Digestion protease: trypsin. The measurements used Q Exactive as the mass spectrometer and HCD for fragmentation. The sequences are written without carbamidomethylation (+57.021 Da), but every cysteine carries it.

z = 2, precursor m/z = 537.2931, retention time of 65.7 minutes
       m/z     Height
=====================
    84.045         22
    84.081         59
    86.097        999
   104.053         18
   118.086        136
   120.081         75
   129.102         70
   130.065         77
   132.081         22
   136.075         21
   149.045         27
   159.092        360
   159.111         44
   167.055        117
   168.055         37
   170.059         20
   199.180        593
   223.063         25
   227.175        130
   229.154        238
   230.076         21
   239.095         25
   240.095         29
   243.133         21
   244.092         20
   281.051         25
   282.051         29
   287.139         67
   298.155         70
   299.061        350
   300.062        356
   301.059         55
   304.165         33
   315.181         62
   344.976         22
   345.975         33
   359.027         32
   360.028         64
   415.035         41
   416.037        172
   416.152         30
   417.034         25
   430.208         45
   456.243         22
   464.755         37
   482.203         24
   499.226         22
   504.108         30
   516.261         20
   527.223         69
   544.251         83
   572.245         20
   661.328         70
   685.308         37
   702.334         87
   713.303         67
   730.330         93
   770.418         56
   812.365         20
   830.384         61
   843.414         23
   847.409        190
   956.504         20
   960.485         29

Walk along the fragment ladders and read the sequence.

In neutral form, the 2+ precursor at m/z 537.2931 has a mass of 1072.572 Da.

y ions in order from the C-terminus, measured from water plus a proton (19.018):
y1 118.086: +99.068 = V
y2 304.165: +186.079 = W
y ion 661.328: +357.163 = a stretch that the mass alone does not identify
y ion 847.409: +186.081 = W
y ion 960.485: +113.076 = L/I
How far from the last y ion to MH+? 113.09 = L/I

b series, N-terminal residue first, counted from a proton (1.007):
b2 227.175: +226.168 = a gap consistent with L/I + L/I
b ion 770.418: +543.243 = a stretch that the mass alone does not identify
b ion 956.504: +186.086 = W
How far from the last b ion to MH+ minus water? 99.06 = V

Putting the steps together: LLW[357.163]WV. This is not a full sequence. L stands for leucine or isoleucine, which have the same mass.

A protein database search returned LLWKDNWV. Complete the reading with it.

Gap 357.163 -> KDN (357.165)
The peptide's calculated mass is 1072.571 Da.

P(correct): 0.95
Annotation:
* 84.081 = imm K-NH3
* 86.097 = imm L/I
* 118.086 = y1
* 159.092 = imm W
* 199.180 = a2
* 227.175 = b2
* 230.076 = int DN
* 304.165 = y2
* 315.181 = int WK
* 430.208 = int WKD
* 544.251 = int WKDN
* 661.328 = y5
* 770.418 = b6
* 830.384 = y6-NH3
* 847.409 = y6
* 956.504 = b7
* 960.485 = y7